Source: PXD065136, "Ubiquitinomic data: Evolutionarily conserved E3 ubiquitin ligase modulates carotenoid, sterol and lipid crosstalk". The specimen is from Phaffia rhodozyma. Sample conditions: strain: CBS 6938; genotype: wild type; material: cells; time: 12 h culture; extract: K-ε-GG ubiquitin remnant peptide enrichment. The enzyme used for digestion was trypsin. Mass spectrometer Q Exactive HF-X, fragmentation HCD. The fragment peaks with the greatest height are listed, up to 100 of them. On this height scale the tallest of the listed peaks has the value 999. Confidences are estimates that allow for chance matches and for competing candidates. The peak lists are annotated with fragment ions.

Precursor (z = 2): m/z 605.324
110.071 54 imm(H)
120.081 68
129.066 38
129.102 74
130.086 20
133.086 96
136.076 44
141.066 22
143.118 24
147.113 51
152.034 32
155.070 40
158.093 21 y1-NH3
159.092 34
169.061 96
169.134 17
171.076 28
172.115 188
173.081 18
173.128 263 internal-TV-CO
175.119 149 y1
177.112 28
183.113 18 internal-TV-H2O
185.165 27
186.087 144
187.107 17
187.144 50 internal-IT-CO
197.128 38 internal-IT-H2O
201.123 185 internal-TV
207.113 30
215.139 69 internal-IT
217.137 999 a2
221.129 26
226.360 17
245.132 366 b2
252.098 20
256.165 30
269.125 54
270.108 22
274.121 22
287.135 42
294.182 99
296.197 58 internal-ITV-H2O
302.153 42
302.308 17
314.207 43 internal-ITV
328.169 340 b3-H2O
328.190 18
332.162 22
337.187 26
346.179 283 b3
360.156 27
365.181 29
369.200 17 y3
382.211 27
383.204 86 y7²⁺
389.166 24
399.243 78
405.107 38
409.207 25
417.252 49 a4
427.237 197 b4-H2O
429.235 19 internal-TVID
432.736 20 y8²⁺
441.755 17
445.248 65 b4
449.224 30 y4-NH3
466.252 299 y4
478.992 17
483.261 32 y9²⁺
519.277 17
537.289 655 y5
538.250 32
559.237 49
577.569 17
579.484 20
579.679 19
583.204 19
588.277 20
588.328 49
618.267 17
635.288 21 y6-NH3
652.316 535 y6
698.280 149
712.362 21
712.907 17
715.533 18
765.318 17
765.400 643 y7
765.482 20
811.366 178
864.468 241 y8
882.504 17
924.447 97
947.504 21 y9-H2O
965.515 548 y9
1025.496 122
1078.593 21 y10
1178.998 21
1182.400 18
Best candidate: MITVIDAPGHR - very high, 99%
PTMs: none
Share of listed intensity explained: 69%
Bonds covered: 9 of 10
Peptide ends: one end was not made by the enzyme
Order not shown by the fragments: G9-H10